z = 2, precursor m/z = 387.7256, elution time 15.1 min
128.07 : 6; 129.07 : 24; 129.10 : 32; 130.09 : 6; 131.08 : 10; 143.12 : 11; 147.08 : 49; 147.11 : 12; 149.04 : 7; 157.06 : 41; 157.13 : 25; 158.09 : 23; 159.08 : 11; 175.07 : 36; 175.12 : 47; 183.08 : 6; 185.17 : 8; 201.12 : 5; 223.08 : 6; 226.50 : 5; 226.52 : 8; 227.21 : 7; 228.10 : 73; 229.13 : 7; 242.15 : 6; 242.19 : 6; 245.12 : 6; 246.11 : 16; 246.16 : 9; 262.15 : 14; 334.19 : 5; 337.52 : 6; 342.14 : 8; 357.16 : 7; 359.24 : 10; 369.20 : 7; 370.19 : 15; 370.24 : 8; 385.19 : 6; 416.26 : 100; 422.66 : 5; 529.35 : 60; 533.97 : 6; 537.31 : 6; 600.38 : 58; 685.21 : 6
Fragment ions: 131.08: internal SA-28; 147.08: a2; 157.06: b2-18; 158.09: y1-17; 159.08: internal SA; 175.07: b2; 175.12: y1; 228.10: b3-18; 229.13: y2-17; 242.15: internal ALG; 246.11: b3; 246.16: y2; 359.24: y3; 416.26: y4; 529.35: y5; 600.38: y6
Suggested sequence: SSALGLAR, very strong
PTMs: none
Calculated mass: 773.4396 Da
Precursor mass error: -3.7 ppm
Measured neutral mass: 773.437 Da
Residues the ladder does not order: none

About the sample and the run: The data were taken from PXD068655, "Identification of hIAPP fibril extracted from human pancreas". Source species: Homo sapiens. Fibrils treated with HFIP, SDS-PAGE, band excised; in-gel reduction with DTT, alkylation with iodoacetamide, trypsin digestion, acetonitrile/formic acid extraction, desalting; nanoLC (Vanquish Neo) on Orbitrap Exploris 480, 60 min gradient, label-free. The sample: material: pancreas, extracted amyloid fibrils; extract: HFIP-treated fibrils, SDS-PAGE gel band at hIAPP size, in-gel tryptic digest. The protease used was trypsin. Fragmentation: HCD.